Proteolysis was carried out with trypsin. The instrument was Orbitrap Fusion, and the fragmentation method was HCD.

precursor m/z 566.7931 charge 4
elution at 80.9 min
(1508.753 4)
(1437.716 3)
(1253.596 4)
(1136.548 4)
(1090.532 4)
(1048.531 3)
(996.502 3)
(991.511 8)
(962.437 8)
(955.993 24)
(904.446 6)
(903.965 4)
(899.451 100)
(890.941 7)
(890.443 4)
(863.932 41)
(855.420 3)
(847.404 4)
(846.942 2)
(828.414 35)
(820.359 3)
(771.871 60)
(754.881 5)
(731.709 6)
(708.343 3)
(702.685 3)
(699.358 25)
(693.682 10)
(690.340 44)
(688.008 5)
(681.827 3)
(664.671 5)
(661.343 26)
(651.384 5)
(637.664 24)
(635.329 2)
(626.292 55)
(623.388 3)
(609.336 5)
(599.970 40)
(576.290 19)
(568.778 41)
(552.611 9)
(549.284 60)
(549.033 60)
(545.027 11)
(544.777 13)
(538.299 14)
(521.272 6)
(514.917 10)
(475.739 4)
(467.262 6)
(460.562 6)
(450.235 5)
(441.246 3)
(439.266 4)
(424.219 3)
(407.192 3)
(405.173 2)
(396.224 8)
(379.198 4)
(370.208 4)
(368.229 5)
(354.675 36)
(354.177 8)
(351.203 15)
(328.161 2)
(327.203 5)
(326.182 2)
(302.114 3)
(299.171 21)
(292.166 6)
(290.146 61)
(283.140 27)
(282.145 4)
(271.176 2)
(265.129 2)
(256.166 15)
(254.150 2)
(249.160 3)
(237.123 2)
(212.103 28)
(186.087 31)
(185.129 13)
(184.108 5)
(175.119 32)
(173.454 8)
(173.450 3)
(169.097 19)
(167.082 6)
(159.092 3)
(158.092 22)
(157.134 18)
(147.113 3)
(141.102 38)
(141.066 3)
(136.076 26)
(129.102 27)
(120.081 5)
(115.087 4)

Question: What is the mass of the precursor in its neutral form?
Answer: 2263.143 Da, where the mass equals 4 times (m/z − 1.00728).

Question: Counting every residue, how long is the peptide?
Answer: It contains 19 residues.

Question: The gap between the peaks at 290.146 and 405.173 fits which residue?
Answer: With a residue mass of 115.027, aspartate (D) matches the gap of 115.027.

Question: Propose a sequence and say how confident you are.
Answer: {"APNAIAALYKDWIEFRDDR": "firm"}

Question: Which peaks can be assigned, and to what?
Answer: F immonium 120.081; Y immonium 136.076; a2 141.102; int. AI-CO 157.134; y1-NH3 158.092; W immonium 159.092; b2 169.097; y1 175.119; int. PN-CO 184.108; int. AI 185.129; int. NA 186.087; int. PN 212.103; int. AIA 256.166; b3-H2O 265.129; b3 283.140; y2 290.146; int. YK 292.166; int. NAI 299.171; int. DW 302.114; a4 326.182; int. AIAA 327.203; b4 354.177; y5^2 354.675; int. NAIA 370.208; int. PNAI 396.224; y3 405.173; int. YKD 407.192; a5 439.266; b5-NH3 450.235; y10^3 460.562; b5 467.262; y7^2 475.739; y11^3 514.917; b6-NH3 521.272; b6 538.299; y18^4 549.033; y18^4 M+1 549.284; y12^3 552.611; y8^2 568.778; y13^3 576.290; y14^3 599.970; b7 609.336; y9^2 626.292; y15^3 637.664; y16^3 661.343; y10-NH3^2 681.827; y10^2 690.340; y17^3 699.358; y5 708.343; y18^3 731.709; y11^2 771.871; y6-NH3 820.359; y12^2 828.414; y13-NH3^2 855.420; y13^2 863.932; y14-H2O^2 890.443; y14-NH3^2 890.941; y14^2 899.451; y15^2 955.993; y16^2 991.511; y17^2 1048.531; y8 1136.548